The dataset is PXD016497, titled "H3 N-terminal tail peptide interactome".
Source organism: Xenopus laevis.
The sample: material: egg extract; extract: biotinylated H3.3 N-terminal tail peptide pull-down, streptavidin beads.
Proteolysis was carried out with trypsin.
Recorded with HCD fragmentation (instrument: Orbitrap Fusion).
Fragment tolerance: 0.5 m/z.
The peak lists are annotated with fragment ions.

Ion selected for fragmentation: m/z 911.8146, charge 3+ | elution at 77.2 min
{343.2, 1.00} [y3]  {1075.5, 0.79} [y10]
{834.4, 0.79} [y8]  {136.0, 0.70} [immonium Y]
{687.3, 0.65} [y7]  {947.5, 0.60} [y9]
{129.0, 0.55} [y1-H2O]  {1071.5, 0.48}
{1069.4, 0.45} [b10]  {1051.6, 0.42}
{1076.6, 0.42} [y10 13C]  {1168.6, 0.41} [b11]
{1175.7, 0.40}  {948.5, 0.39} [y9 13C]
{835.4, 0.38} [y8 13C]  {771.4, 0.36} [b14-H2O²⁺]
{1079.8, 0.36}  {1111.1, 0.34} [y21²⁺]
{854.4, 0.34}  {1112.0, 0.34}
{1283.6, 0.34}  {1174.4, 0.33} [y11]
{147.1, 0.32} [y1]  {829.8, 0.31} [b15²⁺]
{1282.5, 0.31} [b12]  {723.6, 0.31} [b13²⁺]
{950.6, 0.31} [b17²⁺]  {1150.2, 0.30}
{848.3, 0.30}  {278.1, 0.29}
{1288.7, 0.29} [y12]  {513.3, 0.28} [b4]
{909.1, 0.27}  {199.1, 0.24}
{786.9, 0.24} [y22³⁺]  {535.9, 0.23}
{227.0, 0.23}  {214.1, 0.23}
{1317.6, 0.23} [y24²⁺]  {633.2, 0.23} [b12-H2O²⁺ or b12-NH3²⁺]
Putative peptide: VYLHPAASETVNYNVQLFGSSLPVK (very strong, 99%)
Modified residues: none; Formula: C126H193N31O37; Theoretical neutral mass: 2732.4174 Da; Mass error: +1.7 ppm; Share of listed intensity explained: 70%; Bonds covered: 14 of 24; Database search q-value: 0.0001